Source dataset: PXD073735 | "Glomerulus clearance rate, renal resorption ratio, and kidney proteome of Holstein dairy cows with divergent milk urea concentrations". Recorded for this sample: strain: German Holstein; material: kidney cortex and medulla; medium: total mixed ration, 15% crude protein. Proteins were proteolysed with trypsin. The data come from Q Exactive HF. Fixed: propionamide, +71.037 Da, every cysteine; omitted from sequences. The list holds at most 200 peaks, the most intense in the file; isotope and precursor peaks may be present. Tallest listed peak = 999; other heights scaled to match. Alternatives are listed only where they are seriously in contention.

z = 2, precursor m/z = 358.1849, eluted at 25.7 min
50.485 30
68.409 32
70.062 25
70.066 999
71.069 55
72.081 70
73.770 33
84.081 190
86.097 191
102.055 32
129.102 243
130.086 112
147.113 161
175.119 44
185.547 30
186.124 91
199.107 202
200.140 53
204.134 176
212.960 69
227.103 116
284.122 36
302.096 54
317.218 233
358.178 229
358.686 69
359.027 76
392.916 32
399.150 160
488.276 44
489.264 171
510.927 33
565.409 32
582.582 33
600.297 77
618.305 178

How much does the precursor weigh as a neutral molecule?
714.355 Da, calculated as (m/z − 1.00728) × 2.

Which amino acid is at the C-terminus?
K, that is, lysine.

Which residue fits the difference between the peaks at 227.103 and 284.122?
A gap of 57.019 fits glycine (G), residue mass 57.021.

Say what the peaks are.
imm(P) at 70.066 | imm(P) 13C at 71.069 | imm(K-NH3) at 84.081 | imm(L/I) at 86.097 | imm(E) at 102.055 | y1-H2O at 129.102 | y1-NH3 at 130.086 | y1 at 147.113 | y2-H2O at 186.124 | a2 at 199.107 | y2 at 204.134 | b2 at 227.103 | b3 at 284.122 | int(EGD) at 302.096 | y3 at 317.218 | b4 at 399.150 | y5 at 489.264 | y6-H2O at 600.297 | y6 at 618.305

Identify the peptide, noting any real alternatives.
PEGDLGK
Reliability: 0.99
Other contenders: none in contention